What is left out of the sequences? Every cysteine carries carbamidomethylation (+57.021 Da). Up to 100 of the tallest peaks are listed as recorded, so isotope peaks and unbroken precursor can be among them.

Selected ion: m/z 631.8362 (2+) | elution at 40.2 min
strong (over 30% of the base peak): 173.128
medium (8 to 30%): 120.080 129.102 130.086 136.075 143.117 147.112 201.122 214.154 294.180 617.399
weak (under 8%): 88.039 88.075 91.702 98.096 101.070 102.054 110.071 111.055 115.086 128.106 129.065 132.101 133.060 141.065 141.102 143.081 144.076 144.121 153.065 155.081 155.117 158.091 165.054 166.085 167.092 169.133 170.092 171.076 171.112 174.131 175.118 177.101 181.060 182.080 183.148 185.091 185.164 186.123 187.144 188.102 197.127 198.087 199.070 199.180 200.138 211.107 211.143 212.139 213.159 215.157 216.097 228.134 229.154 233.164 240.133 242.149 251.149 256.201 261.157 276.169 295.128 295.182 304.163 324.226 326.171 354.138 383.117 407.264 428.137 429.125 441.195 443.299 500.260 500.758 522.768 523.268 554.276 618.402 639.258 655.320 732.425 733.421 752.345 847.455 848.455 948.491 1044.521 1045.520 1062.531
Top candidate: SLNTDDPLIFK [99%]
Calculated monoisotopic mass: 1261.6554 Da
Matched intensity: 62%
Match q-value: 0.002
Peptide ends: one end was not made by the enzyme
Residues whose order the peaks leave open: S1-L2, P7-L8
Assignments: imm D at 88.039, imm F at 120.080, y1-H2O at 129.102, y1-NH3 at 130.086, y1 at 147.112, a2 at 173.128, a2 M+1 at 174.131, int PL-CO at 183.148, int NT-CO at 188.102, int NT-H2O at 198.087, int LN-CO at 200.138, b2 at 201.122, int PL at 211.143, int NT at 216.097, int LN at 228.134, int IF-CO at 233.164, int IF at 261.157, y2-H2O at 276.169, y2 at 294.180, y2 M+1 at 295.182, int PLI at 324.226, int DPL at 326.171, y3 at 407.264, int DDPL at 441.195, y9-H2O++ at 522.768, y9-H2O++ M+1 at 523.268, y5 at 617.399, y5 M+1 at 618.402, y6 at 732.425, y7 at 847.455, y7 M+1 at 848.455, y8 at 948.491, y9-H2O at 1044.521, y9-NH3 at 1045.520

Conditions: Recorded for this sample: genotype: wild type. The protease here was trypsin. Spectra were acquired by HCD fragmentation.